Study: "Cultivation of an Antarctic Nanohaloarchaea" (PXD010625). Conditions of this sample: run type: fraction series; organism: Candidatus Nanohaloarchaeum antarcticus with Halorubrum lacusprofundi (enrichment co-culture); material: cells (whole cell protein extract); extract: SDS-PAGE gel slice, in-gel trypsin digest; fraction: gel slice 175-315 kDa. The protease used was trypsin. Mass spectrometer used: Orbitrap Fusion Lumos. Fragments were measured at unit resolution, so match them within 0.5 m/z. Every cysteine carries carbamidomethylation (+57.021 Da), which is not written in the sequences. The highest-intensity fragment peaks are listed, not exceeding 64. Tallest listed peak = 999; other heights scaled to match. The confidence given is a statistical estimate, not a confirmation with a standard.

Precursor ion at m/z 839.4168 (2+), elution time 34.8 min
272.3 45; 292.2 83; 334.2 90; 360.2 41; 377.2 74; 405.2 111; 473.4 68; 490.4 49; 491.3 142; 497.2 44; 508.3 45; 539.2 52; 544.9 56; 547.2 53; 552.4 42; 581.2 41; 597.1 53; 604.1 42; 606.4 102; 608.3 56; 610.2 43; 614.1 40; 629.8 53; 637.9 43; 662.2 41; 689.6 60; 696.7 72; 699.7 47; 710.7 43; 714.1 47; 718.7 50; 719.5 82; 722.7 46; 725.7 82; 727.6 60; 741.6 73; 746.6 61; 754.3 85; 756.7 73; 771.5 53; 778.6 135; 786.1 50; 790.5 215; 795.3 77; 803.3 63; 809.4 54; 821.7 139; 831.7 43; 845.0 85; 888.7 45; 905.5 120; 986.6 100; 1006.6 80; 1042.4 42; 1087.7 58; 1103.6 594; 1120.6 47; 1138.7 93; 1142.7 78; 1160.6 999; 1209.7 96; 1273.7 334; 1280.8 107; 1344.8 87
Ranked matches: {"LGYALGPTDAIDAMNR": "99%"}
Monoisotopic mass: 1676.8192 Da
Precursor mass error: -0.1 ppm
Share of listed intensity explained: 51%
Bonds covered: 10 of 15
Order taken from the database: L1-Y3, A13-R16
Marked peaks:
272.3: y2-NH3
334.2: b3
405.2: b4
473.4: y4-H2O
490.4: a5
491.3: y4
552.4: y10^2
606.4: y5
719.5: y6
790.5: y7
905.5: y8
1006.6: y9
1103.6: y10
1160.6: y11
1273.7: y12
1344.8: y13